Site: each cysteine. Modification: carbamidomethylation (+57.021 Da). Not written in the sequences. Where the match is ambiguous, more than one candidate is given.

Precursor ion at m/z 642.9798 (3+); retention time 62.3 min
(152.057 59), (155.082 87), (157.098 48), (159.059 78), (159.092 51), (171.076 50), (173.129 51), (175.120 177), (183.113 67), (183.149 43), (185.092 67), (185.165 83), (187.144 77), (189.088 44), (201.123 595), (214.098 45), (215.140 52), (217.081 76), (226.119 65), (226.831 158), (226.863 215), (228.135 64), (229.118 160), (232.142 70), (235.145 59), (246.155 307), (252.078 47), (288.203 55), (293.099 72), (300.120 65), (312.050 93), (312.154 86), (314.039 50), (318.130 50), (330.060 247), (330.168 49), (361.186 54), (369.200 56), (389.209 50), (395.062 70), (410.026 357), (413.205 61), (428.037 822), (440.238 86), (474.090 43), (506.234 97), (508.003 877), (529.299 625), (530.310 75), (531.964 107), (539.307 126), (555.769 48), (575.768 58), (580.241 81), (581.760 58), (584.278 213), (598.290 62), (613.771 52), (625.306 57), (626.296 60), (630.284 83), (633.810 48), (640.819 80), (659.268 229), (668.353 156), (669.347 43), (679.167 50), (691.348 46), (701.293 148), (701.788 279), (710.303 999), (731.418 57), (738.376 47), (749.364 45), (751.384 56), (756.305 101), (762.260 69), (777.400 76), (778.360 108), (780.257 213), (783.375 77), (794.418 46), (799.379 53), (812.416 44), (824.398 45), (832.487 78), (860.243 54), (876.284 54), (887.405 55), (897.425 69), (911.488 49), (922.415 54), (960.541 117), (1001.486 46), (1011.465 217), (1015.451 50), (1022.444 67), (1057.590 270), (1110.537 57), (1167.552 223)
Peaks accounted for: y1 175.120 | y2 246.155 | y3 361.186 | y6 668.353 | y7 783.375 | y8 897.425 | y9 1011.465 | y9²⁺ 506.234 | y10 1110.537 | y10²⁺ 555.769 | y11 1167.552 | y11²⁺ 584.278 | y12²⁺ 640.819 | y13²⁺ 691.348 | y15²⁺ 799.379 | b2 229.118 | b3 330.168 | y11-NH3²⁺ 575.768 | b3-H2O 312.154 | b4-H2O 413.205 | a2 201.123 | int. TTD-H2O 300.120 | int. TTD 318.130
Sequence: DLTTDTIGVNNDGHLDAR, 0.99
Formula: C78H127N25O32
Calculated monoisotopic mass: 1925.9079 Da
Precursor mass error: +5.0 ppm
Share of listed intensity explained: 24%
Cleavages seen: 13 of 17
Precursor neutral mass: 1925.918 Da
Order not fixed by the main ion series: D1-L2, T4-D5, G13-L15

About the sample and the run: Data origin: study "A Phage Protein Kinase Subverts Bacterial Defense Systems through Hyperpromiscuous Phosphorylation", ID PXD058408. Origin (species): Escherichia coli. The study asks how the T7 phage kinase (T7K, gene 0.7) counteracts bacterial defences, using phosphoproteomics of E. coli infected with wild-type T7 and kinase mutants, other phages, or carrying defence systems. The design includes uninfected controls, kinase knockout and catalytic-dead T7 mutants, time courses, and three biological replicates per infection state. Sample conditions: material: cells. The digestion used trypsin. Tandem mass spectra were obtained by HCD.